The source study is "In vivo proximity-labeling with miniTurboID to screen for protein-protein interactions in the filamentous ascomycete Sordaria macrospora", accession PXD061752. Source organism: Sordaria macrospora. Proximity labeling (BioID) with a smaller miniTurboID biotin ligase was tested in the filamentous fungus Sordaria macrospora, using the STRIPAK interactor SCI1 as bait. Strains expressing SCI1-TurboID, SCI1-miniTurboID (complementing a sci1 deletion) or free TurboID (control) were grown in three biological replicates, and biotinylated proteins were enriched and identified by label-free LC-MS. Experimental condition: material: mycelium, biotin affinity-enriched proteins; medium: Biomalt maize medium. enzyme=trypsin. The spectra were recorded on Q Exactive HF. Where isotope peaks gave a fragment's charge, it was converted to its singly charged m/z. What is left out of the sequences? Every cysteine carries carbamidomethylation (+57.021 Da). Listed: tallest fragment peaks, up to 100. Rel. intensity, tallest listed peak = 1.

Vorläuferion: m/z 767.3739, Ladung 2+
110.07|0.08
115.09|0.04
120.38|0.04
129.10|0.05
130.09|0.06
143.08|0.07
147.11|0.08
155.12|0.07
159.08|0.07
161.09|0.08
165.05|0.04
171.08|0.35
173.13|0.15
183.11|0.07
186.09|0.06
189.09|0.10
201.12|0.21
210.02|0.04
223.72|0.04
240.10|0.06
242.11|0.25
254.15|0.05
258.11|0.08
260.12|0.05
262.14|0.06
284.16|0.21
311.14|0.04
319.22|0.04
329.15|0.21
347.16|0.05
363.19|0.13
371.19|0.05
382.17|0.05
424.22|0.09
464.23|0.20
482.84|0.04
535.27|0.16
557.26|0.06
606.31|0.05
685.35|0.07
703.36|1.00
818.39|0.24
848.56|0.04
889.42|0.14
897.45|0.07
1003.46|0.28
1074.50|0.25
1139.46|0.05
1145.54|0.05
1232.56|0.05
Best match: LSTSAANADPAATTDK
How sure: 99%
Mods: none; Formula: C62H104N18O27; Calculated monoisotopic mass: 1532.7318 Da; Explained intensity: 80%; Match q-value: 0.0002; Protein match: Uncharacterized protein (SMACR_01839, A0A8S9A0M4); Location: 61-76; Organism: Sordaria macrospora; Neutral mass: 1532.733 Da; Order taken from the database: L1-S2
Peak annotations: 115.09 = internal-AA-CO | 129.10 = y1-H2O | 130.09 = y1-NH3 | 143.08 = internal-AA | 147.11 = y1 | 159.08 = internal-SA | 161.09 = internal-ST-CO | 171.08 = internal-ST-H2O | 173.13 = a2 | 183.11 = b2-H2O | 186.09 = internal-AN | 189.09 = internal-ST | 201.12 = b2 | 242.11 = internal-TSA-H2O | 260.12 = internal-TSA | 262.14 = y2 | 284.16 = b3-H2O | 347.16 = internal-STSA | 363.19 = y3 | 371.19 = b4-H2O | 464.23 = y4 | 535.27 = y5 | 606.31 = y6 | 685.35 = y7-H2O | 703.36 = y7 | 818.39 = y8 | 889.42 = y9 | 1003.46 = y10 | 1074.50 = y11 | 1145.54 = y12 | 1232.56 = y13